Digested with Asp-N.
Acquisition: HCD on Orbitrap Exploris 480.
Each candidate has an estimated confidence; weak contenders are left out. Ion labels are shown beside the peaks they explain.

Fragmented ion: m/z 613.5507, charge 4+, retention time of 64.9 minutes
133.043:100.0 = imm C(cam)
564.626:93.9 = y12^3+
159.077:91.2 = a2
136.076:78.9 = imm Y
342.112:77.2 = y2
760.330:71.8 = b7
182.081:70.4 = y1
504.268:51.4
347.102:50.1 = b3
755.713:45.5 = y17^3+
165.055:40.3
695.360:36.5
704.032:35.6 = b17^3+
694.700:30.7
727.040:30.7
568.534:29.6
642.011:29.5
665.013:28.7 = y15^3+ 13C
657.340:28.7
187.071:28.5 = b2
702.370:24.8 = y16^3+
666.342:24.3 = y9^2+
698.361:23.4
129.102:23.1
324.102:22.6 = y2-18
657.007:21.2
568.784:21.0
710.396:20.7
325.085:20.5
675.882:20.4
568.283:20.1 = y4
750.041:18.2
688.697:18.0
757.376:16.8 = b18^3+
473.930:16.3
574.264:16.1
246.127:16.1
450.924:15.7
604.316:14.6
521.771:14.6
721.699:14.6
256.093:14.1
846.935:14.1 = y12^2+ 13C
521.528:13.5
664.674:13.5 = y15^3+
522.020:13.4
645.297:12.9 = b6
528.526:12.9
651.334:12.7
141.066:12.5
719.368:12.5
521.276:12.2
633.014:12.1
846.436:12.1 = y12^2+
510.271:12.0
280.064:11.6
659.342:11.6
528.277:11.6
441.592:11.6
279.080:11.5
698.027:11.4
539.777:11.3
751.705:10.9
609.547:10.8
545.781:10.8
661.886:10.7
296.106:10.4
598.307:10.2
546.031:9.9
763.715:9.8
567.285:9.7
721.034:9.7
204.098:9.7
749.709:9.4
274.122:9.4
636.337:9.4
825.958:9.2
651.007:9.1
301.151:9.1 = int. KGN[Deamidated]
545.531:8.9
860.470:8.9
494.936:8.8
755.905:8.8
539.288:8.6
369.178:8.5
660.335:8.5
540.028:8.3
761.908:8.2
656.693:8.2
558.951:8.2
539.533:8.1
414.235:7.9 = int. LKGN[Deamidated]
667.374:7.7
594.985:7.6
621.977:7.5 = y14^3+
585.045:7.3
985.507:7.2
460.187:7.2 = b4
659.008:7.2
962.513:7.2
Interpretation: DAC[Carbamidomethyl]LKGN[Deamidated]FRGRRYKC[Carbamidomethyl]LIC[Carbamidomethyl]Y
Posterior probability: 95%
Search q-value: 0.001; Observed mass: 2450.174 Da